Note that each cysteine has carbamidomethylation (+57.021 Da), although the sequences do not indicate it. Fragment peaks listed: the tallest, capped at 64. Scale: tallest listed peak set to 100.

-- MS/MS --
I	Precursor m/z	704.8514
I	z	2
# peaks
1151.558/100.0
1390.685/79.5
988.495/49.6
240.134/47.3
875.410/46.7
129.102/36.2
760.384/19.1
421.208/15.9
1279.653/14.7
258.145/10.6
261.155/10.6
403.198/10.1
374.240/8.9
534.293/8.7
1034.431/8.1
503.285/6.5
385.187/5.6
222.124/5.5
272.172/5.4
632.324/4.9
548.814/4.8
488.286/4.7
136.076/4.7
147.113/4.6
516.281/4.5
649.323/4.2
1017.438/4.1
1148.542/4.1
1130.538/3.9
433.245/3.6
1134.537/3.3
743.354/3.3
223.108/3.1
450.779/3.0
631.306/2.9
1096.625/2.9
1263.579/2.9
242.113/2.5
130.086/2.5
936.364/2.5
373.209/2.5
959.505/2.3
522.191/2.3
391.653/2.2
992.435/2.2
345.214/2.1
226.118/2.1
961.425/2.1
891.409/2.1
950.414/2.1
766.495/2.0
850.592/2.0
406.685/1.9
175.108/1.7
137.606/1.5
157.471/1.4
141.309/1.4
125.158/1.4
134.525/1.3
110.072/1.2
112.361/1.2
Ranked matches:
1. EKYIDQEELNK [0.99]
Modifications: none; Molecular formula: C61H97N15O23; Calculated mass: 1407.6882 Da; Matched intensity: 71%; Backbone bonds with an ion: 10 of 10; Observed mass: 1407.688 Da; Order taken from the database: none
Fragment matches: 129.102: y1-H2O | 130.086: y1-NH3 | 136.076: immonium Y | 147.113: y1 | 240.134: b2-H2O | 258.145: b2 | 261.155: y2 | 374.240: y3 | 403.198: b3-H2O | 421.208: b3 | 503.285: y4 | 516.281: b4-H2O | 534.293: b4 | 631.306: b5-H2O | 632.324: y5 | 649.323: b5 | 743.354: y6-NH3 | 760.384: y6 | 875.410: y7 | 988.495: y8 | 1130.538: b9-H2O | 1134.537: y9-NH3 | 1148.542: b9 | 1151.558: y9 | 1279.653: y10

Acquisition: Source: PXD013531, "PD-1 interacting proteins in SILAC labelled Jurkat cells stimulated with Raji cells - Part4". The biological source of the sample is Homo sapiens. The study identifies proteins that interact with PD-1 in Jurkat T cells expressing Twin-Strep-tagged PD-1 after contact with SILAC heavy-labelled Raji B cells, expressing or lacking PD-L1, that present the superantigen SEE. Cells were analysed before stimulation and after 2 min of stimulation, in three independent replicates. Conditions of this sample: strain: Jurkat T cells with heavy-labelled Raji B cells; material: PD-1-OST affinity-purified complexes from cell lysate; extract: Strep-Tactin affinity purification. Cleaved with trypsin. The instrument used was Orbitrap Fusion Lumos. The software merged each recognised isotope cluster into one peak at charge 1.